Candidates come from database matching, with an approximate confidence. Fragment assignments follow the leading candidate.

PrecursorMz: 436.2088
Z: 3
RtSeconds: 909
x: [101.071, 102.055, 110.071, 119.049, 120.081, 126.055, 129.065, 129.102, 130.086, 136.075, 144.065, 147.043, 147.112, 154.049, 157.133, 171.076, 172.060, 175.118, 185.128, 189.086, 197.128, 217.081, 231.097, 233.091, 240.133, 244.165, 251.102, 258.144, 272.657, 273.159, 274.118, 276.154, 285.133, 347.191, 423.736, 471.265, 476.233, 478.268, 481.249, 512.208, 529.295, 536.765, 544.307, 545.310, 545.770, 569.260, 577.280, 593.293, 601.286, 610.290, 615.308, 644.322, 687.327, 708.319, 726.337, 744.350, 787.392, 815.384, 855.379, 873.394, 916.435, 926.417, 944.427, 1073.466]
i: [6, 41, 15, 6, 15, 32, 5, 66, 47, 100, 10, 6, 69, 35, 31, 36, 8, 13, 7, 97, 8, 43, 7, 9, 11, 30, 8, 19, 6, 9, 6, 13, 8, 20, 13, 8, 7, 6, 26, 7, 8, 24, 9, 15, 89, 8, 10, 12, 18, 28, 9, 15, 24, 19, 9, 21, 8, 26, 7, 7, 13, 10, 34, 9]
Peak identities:
147.112  y(1)+
276.154  y(2)+
347.191  y(3)+
476.233  y(4)+
577.280  y(5)+
423.736  y(7)++
481.249  y(8)++
545.770  y(9)++
610.290  y(10)++
217.081  b(2)+
129.102  y(1)-H2O+
130.086  y(1)-NH3+
258.144  y(2)-H2O+
536.765  y(9)-H2O++
601.286  y(10)-H2O++
189.086  a(2)+
102.055  Imm-E
Likeliest peptide: SEEDRLTEAEK [99%]
Modifications: none; Monoisotopic mass: 1305.6048 Da; Precursor mass error: -0.2 ppm; Share of listed intensity explained: 47%; Backbone bonds with an ion: 9 of 10; Source protein: Radixin-like (LOC116291125, A0A6P8HCD8)

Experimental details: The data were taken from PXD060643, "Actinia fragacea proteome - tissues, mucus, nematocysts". The sample was obtained from Actinia fragacea. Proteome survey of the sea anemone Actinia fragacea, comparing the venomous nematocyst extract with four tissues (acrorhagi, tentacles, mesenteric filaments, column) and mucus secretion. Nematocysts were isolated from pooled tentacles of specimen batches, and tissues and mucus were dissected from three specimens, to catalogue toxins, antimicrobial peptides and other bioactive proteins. Sample details: extract: SDT buffer protein extract, trypsin digest. Cleavage enzyme: trypsin. The mass spectrometer used for acquisition was Q Exactive HF.